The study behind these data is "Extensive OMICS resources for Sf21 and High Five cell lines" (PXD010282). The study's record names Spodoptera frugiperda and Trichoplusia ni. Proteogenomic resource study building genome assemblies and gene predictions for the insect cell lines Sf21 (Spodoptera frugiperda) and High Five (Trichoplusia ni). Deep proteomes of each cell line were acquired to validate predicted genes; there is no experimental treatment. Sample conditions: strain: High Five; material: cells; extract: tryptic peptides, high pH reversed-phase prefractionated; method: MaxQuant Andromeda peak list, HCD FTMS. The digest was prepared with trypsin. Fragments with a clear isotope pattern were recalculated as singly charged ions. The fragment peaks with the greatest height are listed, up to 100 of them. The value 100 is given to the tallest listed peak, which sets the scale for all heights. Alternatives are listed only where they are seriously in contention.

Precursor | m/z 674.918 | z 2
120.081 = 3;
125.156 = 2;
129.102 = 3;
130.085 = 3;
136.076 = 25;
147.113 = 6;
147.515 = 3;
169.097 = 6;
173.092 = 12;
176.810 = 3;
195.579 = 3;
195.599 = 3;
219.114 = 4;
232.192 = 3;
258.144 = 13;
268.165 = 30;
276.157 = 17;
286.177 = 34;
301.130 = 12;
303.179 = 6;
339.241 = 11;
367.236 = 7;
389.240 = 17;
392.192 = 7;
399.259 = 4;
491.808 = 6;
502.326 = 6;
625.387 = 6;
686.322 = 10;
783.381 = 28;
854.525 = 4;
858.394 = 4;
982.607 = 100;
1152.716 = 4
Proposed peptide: VPAVPITRPLGTK
Conf.: strong, 90%
Modified residues: none
Theoretical neutral mass: 1347.8238 Da
Matched intensity: 43%
Bond coverage: 5 of 12
Protein match: Aurora kinase (LOC113508823, A0A7E5X4Y6)
Species: Trichoplusia ni
Precursor neutral mass: 1347.821 Da
Order taken from the database: P5-T12
Assignments: 982.607 y9 | 268.165 b3 | 339.241 a4 | 367.236 b4 | 625.387 y12²⁺ | 491.808 y9²⁺ | 147.113 y1 | 1152.716 y11 | 129.102 y1-H2O | 130.085 y1-NH3